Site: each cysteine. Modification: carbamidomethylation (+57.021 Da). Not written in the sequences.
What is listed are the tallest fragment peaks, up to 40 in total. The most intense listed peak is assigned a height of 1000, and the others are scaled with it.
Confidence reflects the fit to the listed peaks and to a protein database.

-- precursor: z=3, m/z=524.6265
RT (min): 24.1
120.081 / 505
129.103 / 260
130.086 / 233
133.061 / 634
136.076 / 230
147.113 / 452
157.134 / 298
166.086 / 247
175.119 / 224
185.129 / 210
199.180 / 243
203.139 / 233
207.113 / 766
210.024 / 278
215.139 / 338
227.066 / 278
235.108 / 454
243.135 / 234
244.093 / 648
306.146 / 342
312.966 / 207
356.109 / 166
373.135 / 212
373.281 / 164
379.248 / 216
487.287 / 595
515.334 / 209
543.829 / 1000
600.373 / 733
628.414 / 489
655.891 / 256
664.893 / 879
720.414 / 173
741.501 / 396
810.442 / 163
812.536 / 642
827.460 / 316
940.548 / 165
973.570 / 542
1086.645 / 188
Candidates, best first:
1. DQELLSEIRDLLK (secure)
PTMs: none
Calculated monoisotopic mass: 1570.8566 Da
Matched intensity: 51%
Bonds covered: 7 of 12
Taxon: Vibrio cholerae
Observed mass: 1570.858 Da
Stretches of unproven order: D1-Q2, S6-E7, I8-D10
Labelled peaks:
120.081 / 505 unknown
129.103 / 260 y1-H2O
130.086 / 233 y1-NH3
133.061 / 634 unknown
136.076 / 230 unknown
147.113 / 452 y1
157.134 / 298 unknown
166.086 / 247 unknown
175.119 / 224 unknown
185.129 / 210 unknown
199.180 / 243 unknown
203.139 / 233 unknown
207.113 / 766 unknown
210.024 / 278 unknown
215.139 / 338 internal EL-CO
227.066 / 278 b2-NH3
235.108 / 454 unknown
243.135 / 234 internal EL
244.093 / 648 b2
306.146 / 342 unknown
312.966 / 207 unknown
356.109 / 166 b3-NH3
373.135 / 212 b3
373.281 / 164 y3
379.248 / 216 y6++
487.287 / 595 y8++
515.334 / 209 unknown
543.829 / 1000 y9++
600.373 / 733 y10++
628.414 / 489 unknown
655.891 / 256 y11-H2O++
664.893 / 879 y11++
720.414 / 173 y12-NH3++
741.501 / 396 unknown
810.442 / 163 unknown
812.536 / 642 unknown
827.460 / 316 unknown
940.548 / 165 unknown
973.570 / 542 y8
1086.645 / 188 y9

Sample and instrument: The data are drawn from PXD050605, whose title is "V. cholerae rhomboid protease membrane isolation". The sample derives from Vibrio cholerae O1 biovar El Tor str. N16961. Membrane fractions of Vibrio cholerae wild type, a glpG deletion mutant and an rssP insertion mutant were compared by label-free proteomics. The aim was to find proteins that need the rhomboid proteases GlpG or RssP for membrane localization. The proteins had been digested by trypsin. Data acquired on Orbitrap Fusion Lumos.